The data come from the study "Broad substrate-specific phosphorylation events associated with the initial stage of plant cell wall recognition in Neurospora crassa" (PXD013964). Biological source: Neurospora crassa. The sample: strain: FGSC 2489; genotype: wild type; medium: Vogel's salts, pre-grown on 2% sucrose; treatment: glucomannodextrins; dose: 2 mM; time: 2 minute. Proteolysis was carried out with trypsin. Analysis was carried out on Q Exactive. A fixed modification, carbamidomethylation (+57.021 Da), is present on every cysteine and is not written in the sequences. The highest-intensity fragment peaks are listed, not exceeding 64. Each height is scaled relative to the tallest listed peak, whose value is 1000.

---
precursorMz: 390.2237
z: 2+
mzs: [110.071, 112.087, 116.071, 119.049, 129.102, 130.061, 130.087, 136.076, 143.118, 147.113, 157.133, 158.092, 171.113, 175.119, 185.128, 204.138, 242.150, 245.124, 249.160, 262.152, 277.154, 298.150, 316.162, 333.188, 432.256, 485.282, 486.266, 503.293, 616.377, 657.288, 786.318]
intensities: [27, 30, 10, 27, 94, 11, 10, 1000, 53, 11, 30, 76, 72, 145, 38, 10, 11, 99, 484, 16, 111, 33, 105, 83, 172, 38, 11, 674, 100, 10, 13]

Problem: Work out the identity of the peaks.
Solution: y1 (175.119) | y2 (262.152) | y3 (333.188) | y4 (432.256) | y5 (503.293) | y6 (616.377) | b2 (277.154) | y1-NH3 (158.092) | y2-NH3 (245.124) | y3-NH3 (316.162) | y5-H2O (485.282) | y5-NH3 (486.266) | a2 (249.160) | internal-AV-CO (143.118) | internal-LA-CO (157.133) | internal-AV (171.113) | internal-LA (185.128) | internal-AVA (242.150) | imm. R-NH3 (112.087) | imm. Y (136.076)

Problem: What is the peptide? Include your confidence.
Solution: YLAVASR
Certainty: almost certain

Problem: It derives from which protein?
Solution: Mitochondrial ATP synthase epsilon chain domain-containing protein (NCU03558, Q1K4W1), residues 15 to 21.

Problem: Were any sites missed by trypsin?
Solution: No.